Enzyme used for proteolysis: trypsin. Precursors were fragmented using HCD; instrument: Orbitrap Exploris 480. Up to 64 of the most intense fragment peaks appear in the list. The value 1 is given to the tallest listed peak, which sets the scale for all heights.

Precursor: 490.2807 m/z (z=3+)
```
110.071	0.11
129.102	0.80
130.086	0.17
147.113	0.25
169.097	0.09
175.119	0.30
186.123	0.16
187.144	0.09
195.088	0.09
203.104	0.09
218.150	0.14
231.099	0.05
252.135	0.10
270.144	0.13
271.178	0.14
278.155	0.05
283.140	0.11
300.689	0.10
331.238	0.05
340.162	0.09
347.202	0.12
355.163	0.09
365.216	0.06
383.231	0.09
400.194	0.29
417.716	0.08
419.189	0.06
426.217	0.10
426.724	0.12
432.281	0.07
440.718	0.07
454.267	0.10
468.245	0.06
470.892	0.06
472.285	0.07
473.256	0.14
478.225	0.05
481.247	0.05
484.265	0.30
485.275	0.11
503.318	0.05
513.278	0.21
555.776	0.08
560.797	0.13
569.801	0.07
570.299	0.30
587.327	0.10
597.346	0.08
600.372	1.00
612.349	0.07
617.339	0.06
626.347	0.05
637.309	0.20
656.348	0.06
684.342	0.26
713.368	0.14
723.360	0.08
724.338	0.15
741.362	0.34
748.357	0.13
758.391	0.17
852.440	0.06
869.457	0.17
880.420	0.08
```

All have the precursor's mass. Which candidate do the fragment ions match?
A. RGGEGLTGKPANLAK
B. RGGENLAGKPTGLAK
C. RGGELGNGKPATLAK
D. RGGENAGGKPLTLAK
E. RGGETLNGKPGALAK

C, namely RGGELGNGKPATLAK. The counts of b and y ions that match are 7 for A, 6 for B, 14 for C, 7 for D and 6 for E.

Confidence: 99%
Explained peaks:
m/z 147.11: y1
m/z 218.15: y2
m/z 432.28: y4
m/z 503.32: y5
m/z 600.37: y6
m/z 300.69: y6 2+
m/z 400.19: b4
m/z 513.28: b5
m/z 570.30: b6
m/z 684.34: b7
m/z 741.36: b8
m/z 869.46: b9
m/z 569.80: b12 2+
m/z 626.35: b13 2+
m/z 129.10: y1-H2O
m/z 130.09: y1-NH3
m/z 723.36: b8-H2O
m/z 724.34: b8-NH3
m/z 852.44: b9-NH3
m/z 426.72: b9-NH3 2+
m/z 560.80: b12-H2O 2+
m/z 617.34: b13-H2O 2+
m/z 656.35: a7
m/z 713.37: a8
m/z 169.10: int PA
m/z 186.12: int GK
m/z 252.14: int PAT-H2O
m/z 270.14: int PAT
m/z 383.23: int PATL
m/z 454.27: int PATLA